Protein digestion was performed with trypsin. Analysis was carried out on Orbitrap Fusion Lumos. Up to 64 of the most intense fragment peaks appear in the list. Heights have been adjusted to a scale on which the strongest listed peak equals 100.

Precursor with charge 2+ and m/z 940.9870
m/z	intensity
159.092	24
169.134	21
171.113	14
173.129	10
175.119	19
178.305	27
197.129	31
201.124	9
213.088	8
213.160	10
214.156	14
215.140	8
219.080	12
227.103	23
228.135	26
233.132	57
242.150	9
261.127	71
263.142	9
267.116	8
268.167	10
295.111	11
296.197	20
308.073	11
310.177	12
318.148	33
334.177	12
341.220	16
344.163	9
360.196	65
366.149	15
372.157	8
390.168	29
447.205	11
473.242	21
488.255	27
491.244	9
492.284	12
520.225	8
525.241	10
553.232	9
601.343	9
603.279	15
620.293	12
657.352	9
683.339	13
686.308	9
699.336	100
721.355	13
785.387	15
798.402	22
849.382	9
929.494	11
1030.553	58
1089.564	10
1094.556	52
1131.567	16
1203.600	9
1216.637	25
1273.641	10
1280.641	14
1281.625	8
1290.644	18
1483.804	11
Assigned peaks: [(492.284, "y4"), (721.355, "y6"), (1094.556, "y9"), (1280.641, "y10"), (261.127, "b2"), (360.196, "b3"), (488.255, "b4"), (601.343, "b5"), (1030.553, "y9-CH4SO"), (1216.637, "y10-CH4SO"), (197.129, "b2-CH4SO"), (296.197, "b3-CH4SO"), (233.132, "a2"), (341.220, "int(LVQ)"), (447.205, "int(WPY)"), (603.279, "int(PYIND)"), (159.092, "immonium W")]
Best candidate: M[+15.9949]LVQLWPYINDM[+15.9949]VVK, 0.99
Modified residues: oxidation on M1 and oxidation on M12; Molecular formula: C87H137N19O23S2; Precursor error: +1.0 ppm; Explained intensity: 42%; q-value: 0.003; Stretches of unproven order: M1-L2, P7-I9, N10-D11, M12-K15